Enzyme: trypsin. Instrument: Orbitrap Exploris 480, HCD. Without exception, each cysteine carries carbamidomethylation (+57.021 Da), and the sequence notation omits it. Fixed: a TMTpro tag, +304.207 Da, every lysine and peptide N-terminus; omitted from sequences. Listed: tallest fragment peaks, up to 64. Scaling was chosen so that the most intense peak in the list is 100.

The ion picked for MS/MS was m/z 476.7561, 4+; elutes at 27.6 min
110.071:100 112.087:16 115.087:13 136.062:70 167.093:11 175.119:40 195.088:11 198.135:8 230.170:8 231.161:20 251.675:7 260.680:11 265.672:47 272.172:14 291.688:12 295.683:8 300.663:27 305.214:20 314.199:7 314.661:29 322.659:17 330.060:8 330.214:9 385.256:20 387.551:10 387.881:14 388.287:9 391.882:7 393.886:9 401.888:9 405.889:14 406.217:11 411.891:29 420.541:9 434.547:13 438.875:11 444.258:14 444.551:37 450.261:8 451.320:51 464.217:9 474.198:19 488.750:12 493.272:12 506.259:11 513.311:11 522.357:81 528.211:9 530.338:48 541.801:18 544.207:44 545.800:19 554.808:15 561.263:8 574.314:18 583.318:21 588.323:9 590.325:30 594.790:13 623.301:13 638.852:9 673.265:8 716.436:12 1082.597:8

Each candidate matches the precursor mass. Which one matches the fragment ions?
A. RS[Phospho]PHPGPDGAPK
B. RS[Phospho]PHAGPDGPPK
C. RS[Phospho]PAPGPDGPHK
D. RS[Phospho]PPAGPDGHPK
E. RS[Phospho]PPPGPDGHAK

(E)
The matched b and y ions number 6 for A, 7 for B, 7 for C, 8 for D and 15 for E.

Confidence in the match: 0.99
Peak identities:
Imm-H: 110.07
Imm-R-NH3: 112.09
int(GH-CO): 167.09
int(GH): 195.09
b1++: 231.16
b2-H3PO4++: 265.67
whole tag: 305.21
b3-H3PO4++: 314.20
b2++: 314.66
y3++: 330.21
y9+++: 393.89
y1: 451.32
int(PPGPD): 464.22
b6++: 488.75
y7++: 493.27
y2: 522.36
b2-H3PO4: 530.34
y8++: 541.80
b8-H3PO4++: 545.80
int(PPPGPD): 561.26
b9-H3PO4++: 574.31
y9++: 590.33
b8++: 594.79
b9++: 623.30
y10++: 638.85
y4: 716.44
y8: 1082.60